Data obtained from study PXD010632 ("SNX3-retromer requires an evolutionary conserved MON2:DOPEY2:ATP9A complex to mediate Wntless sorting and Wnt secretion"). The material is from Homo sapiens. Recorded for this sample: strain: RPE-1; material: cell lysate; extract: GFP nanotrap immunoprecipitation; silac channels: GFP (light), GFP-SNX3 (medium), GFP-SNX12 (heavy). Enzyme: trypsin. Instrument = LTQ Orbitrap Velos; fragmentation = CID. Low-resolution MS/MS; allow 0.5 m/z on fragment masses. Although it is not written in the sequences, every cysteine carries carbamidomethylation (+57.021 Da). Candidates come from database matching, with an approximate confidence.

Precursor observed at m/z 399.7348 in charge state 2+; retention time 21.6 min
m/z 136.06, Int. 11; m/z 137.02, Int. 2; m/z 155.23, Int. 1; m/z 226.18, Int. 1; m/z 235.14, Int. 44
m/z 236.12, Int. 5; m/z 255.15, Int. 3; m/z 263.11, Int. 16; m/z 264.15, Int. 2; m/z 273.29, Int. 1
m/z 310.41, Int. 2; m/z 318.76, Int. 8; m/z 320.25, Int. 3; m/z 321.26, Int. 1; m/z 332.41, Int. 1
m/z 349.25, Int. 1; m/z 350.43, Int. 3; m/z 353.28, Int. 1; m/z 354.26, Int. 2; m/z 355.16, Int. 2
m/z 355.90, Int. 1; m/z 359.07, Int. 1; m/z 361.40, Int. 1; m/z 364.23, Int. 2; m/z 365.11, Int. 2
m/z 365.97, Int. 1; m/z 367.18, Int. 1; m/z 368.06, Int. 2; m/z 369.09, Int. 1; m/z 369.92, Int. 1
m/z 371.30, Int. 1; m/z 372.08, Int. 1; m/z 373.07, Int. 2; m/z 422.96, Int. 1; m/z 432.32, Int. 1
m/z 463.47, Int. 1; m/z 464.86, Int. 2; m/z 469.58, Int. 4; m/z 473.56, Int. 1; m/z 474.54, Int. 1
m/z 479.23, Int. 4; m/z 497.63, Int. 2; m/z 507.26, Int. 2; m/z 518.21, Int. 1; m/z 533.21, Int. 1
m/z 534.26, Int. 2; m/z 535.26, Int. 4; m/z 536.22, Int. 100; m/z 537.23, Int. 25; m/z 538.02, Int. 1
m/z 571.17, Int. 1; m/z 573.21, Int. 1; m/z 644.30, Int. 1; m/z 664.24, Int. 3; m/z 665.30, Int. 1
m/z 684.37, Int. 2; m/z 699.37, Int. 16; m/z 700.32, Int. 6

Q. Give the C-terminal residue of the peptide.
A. K = lysine.

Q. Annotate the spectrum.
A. 136.06: immonium Y; 235.14: a2+; 263.11: b2+; 320.25: b3+; 350.43: y7++; 364.23: y4-H2O+; 479.23: y5+; 536.22: y6+; 537.23: y6+ iso1; 699.37: y7+; 700.32: y7+ iso1

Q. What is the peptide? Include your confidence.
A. VYGPGVAK(+8)
Assignment confidence: very strong, 99%

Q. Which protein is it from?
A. Filamin-A (FLNA, P21333), residues 774 to 781.

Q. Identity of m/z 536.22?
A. At m/z 536.22: y6+, corresponding to the last 6 residues (GPGVAK), charge 1+.

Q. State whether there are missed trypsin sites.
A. No missed sites.

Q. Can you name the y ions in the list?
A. y5, y6 and y7.